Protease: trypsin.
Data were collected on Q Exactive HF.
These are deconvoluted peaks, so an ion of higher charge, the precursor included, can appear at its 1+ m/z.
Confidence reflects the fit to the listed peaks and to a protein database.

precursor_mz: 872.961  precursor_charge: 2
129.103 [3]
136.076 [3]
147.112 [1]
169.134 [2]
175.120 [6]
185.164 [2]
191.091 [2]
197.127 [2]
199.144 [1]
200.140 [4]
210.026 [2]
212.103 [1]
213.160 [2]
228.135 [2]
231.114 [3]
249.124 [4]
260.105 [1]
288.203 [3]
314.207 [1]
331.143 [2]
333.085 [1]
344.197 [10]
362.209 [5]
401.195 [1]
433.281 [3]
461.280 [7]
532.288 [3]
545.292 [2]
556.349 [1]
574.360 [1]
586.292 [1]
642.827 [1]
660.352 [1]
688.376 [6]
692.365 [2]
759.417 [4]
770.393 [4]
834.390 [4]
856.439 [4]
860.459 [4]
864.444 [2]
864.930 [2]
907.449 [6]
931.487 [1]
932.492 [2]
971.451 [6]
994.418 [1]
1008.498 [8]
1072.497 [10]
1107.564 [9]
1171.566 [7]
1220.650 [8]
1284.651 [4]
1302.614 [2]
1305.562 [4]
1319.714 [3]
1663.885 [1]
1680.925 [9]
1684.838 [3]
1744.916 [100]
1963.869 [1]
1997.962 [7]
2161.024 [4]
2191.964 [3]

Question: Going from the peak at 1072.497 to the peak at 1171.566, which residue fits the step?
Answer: Difference 99.069, in line with valine (V) (residue mass 99.068).

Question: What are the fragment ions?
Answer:
m/z 175.120: y1+
m/z 834.390: y7+
m/z 971.451: y8+
m/z 1072.497: y9+
m/z 1171.566: y10+
m/z 586.292: y10++
m/z 1284.651: y11+
m/z 642.827: y11++
m/z 692.365: y12++
m/z 249.124: b2+
m/z 362.209: b3+
m/z 461.280: b4+
m/z 574.360: b5+
m/z 770.393: y7-CH4SO+
m/z 907.449: y8-CH4SO+
m/z 1008.498: y9-CH4SO+
m/z 1107.564: y10-CH4SO+
m/z 1220.650: y11-CH4SO+
m/z 1319.714: y12-CH4SO+
m/z 231.114: b2-H2O+
m/z 344.197: b3-H2O+
m/z 556.349: b5-H2O+
m/z 433.281: a4+
m/z 864.444: parent-NH3++
m/z 1744.916: parent+
m/z 314.207: internal TIV

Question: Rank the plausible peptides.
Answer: FTIVIVTHNM[+15.9949]QQAAR
Estimated confidence: high